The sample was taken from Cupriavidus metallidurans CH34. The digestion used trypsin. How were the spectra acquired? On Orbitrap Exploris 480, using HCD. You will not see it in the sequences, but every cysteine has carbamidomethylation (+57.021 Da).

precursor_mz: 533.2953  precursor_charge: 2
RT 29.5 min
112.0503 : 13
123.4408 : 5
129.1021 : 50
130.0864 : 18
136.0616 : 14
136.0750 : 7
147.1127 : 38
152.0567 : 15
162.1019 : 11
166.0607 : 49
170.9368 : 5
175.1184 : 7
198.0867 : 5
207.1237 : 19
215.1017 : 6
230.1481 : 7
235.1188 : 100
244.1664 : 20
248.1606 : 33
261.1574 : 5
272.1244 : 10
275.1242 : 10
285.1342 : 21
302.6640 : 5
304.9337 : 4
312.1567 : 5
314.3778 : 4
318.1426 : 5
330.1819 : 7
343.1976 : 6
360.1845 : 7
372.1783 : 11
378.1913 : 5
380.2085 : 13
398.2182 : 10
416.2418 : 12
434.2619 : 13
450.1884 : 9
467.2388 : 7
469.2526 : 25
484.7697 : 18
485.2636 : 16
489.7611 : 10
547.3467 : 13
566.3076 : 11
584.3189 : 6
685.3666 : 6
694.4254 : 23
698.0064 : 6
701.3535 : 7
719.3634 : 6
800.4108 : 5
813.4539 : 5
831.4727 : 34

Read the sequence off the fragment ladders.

With a charge of 2+, the precursor at m/z 533.2953 amounts to 1064.576 Da as a neutral molecule.

We read the y series from the C-terminus, starting from water plus a proton (19.018):
y1 147.1127: +128.0949 = K
y2 248.1606: +101.0479 = T
y4 434.2619: +186.1013 = a gap (could be S + V, in either order)
y5 547.3467: +113.0848 = L/I
y7 831.4727: +284.1260 = a gap (could be F + H, in either order)
Between the last y ion and the whole peptide (MH+): 234.11 = a gap (could be A + Y, or F + S, or H + P, in either order)

Start at 1.007 (a proton) and follow the b series from the N-terminus:
b2 235.1188: +234.1115 = a gap (could be A + Y, or F + S, or H + P, in either order)
b3 372.1783: +137.0595 = H
b(n) 719.3634: +347.1851 = an unread stretch
The whole peptide (MH+ - H2O) lies 328.21 above the last b ion, matching an unread stretch

Between the cleavages of b 372.1783 and y 547.3467, by the precursor mass: 147.07 = F
Between the cleavages of b 719.3634 and y 434.2619, by the precursor mass: 87.03 = S
Between the cleavages of b 719.3634 and y 248.1606, by the precursor mass: 99.07 = V

Together the steps give <234.1115>HFLSVTK, with each open stretch written as its mass. Mass does not tell L from I, so L stands for either.

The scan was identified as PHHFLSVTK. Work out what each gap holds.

The gap of 234.1115 is PH, calculated 234.112.
Peptide mass: 1064.577 Da (calculated).

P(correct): 99%
Peak annotations: {"235.1188": "b2", "129.1021": "y1-H2O", "147.1127": "y1", "831.4727": "y7", "248.1606": "y2", "285.1342": "int HF", "207.1237": "a2", "484.7697": "y8^2", "130.0864": "y1-NH3", "434.2619": "y4", "547.3467": "y5", "416.2418": "y7^2", "372.1783": "b3", "398.2182": "int HFL", "275.1242": "int HH", "360.1845": "b6^2", "701.3535": "b6-H2O", "230.1481": "y2-H2O", "719.3634": "b6"}